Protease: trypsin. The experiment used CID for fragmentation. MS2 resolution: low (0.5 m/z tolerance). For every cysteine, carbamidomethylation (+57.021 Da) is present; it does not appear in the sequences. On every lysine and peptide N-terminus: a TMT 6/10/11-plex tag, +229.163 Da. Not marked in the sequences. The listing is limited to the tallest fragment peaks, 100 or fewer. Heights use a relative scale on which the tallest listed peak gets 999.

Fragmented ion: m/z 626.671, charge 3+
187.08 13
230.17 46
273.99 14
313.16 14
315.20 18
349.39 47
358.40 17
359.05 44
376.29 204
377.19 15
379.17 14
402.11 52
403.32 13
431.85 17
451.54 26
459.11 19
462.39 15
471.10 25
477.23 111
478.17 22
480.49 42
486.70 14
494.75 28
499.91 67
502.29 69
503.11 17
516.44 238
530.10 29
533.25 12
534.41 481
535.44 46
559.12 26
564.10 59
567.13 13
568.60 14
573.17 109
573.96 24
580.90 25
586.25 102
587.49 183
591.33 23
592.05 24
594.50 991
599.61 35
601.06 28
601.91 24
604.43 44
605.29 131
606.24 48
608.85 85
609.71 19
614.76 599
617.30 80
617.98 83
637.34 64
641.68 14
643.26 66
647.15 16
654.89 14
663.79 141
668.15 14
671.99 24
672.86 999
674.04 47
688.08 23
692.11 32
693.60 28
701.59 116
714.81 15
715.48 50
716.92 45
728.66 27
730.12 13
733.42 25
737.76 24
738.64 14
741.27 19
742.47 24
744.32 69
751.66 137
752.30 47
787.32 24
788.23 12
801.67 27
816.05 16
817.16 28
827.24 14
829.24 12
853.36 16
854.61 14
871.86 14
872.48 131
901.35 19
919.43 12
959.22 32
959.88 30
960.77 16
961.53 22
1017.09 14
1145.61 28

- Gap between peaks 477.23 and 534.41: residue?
  The match is glycine (G): gap 57.18, residue mass 57.02.

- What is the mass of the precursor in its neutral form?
  1876.991 Da, from (m/z − 1.00728) × 3.

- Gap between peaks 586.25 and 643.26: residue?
  The observed gap, 57.01, agrees with the residue mass of glycine (G), 57.02.

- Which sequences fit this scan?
  EQVGTGASGEQAGTK
Assignment confidence: high, 99%
Close rivals: none in contention

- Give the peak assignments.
  359.05,b1
376.29,y1
377.19,y1 13C
477.23,y2
478.17,y2 13C
534.41,y3
535.44,y3 13C
573.17,b10 2+
586.25,b3
605.29,y4
606.24,y4 13C
617.98,y11 2+
637.34,b11 2+
643.26,b4
663.79,b12-H2O 2+
672.86,b12 2+
701.59,b13 2+
733.42,y5
744.32,b5
751.66,b14 2+ or y14-H2O 2+
872.48,b7
919.43,y7
1145.61,b10

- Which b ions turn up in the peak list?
  b1, b3, b4, b5, b7, b10, b11, b12 and b13.